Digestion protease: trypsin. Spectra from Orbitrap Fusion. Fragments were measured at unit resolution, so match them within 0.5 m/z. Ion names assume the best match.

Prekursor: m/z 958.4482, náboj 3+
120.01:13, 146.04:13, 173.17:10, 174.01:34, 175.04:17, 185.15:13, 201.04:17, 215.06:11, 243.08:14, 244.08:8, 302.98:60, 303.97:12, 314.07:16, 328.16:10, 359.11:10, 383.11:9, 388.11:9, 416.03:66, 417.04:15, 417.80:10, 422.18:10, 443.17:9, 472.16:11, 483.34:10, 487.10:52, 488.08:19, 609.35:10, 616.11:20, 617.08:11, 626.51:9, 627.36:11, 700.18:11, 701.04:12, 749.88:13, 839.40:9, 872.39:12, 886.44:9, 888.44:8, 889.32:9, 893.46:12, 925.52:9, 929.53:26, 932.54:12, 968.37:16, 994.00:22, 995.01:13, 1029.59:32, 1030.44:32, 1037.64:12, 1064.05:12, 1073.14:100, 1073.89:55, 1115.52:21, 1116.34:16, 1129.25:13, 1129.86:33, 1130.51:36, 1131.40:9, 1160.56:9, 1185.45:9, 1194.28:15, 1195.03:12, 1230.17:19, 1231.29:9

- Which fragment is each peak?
  120.01 immonium F, 146.04 a1, 174.01 b1, 175.04 y1, 302.98 b2, 359.11 y3, 388.11 a3, 416.03 b3, 417.04 b3 M+1, 472.16 y4, 487.10 b4, 488.08 b4 M+1, 609.35 y5, 616.11 b5, 617.08 b5 M+1, 749.88 y12^2, 839.40 y7, 872.39 y14^2, 929.53 y15^2, 968.37 y8, 994.00 y16^2, 1029.59 y17^2, 1064.05 y18-H2O^2, 1073.14 y18^2, 1115.52 y9, 1116.34 y9 M+1, 1129.86 y19^2, 1194.28 y20^2

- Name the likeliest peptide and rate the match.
  (ac)-MEIAEISAEDEDVFHFETEHLALR
Confidence: 0.99
Also possible: none close